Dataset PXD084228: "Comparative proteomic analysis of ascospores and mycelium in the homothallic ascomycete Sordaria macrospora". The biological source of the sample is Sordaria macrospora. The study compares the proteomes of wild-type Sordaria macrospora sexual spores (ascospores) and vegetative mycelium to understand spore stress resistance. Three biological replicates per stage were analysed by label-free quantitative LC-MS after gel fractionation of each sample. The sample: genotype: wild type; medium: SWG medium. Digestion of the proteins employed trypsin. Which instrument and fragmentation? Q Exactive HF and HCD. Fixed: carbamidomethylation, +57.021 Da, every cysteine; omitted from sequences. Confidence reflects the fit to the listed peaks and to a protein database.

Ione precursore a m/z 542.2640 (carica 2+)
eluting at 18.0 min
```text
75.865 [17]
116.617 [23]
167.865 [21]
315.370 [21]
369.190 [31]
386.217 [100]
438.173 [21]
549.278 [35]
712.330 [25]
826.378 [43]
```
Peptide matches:
* GTVNYYPNR - near certain
Mods: none
Share of listed intensity explained: 69%
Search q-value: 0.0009
From protein: Catalase (SMACR_04557, A0A8S8ZIV8)
Residues: 448-456
Precursor neutral mass: 1082.513 Da
Stretches of unproven order: G1-V3, P7-R9
Fragment matches: y(3)-NH3 (369.190), y(3) (386.217), y(4) (549.278), y(5) (712.330), y(6) (826.378)